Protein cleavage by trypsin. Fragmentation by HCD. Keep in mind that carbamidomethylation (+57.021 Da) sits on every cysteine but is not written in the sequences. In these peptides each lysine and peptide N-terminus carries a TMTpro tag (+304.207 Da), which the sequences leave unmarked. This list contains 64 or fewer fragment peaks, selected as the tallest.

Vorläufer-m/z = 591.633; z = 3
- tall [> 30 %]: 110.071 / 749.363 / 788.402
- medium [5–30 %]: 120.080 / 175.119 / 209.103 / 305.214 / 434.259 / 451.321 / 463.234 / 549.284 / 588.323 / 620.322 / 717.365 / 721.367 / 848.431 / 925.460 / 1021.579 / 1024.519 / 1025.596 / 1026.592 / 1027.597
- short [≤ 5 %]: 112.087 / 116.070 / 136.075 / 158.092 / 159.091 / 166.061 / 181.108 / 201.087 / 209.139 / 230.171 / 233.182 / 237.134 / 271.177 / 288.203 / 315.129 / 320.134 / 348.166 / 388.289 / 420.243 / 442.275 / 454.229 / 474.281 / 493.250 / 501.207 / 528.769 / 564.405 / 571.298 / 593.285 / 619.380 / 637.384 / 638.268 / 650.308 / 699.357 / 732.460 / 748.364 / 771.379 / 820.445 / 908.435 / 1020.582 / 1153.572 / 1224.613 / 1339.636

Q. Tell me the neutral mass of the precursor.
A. The calculation (m/z − 1.00728) × 3 returns 1771.877 Da.

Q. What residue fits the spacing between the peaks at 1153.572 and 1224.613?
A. Observed 71.041, residue mass 71.037, matched to alanine (A).

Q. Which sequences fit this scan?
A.
* EDAEVHAENWLR - firm, 99%

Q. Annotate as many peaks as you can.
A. [(110.07, "imm H"), (112.09, "imm R-NH3"), (158.09, "y1-NH3"), (159.09, "imm W"), (175.12, "y1"), (181.11, "internal-HA-CO"), (201.09, "internal-AE"), (209.10, "internal-HA"), (209.14, "internal-VH-CO"), (237.13, "internal-VH"), (271.18, "y2-NH3"), (288.20, "y2"), (305.21, "tag ion"), (315.13, "internal-AEN"), (434.26, "b1"), (454.23, "y7-H2O 2+"), (463.23, "y7 2+"), (474.28, "y3"), (493.25, "b6 2+"), (501.21, "internal-AENW"), (528.77, "b7 2+"), (549.28, "b2"), (571.30, "y4-NH3"), (588.32, "y4"), (593.29, "b8 2+"), (620.32, "b3"), (650.31, "b9 2+"), (699.36, "y5-H2O"), (717.37, "y5"), (721.37, "a4"), (749.36, "b4"), (771.38, "y6-NH3"), (788.40, "y6"), (848.43, "b5"), (908.44, "y7-NH3"), (925.46, "y7"), (1024.52, "y8"), (1153.57, "y9"), (1224.61, "y10"), (1339.64, "y11")]

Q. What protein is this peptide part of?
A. Matrix metalloproteinase-15 (MMP15, P51511), residues 47 to 58.

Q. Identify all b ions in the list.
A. b1, b2, b3, b4, b5, b6, b7, b8 and b9.

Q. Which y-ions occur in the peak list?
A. y1, y2, y3, y4, y5, y6, y7, y8, y9, y10 and y11.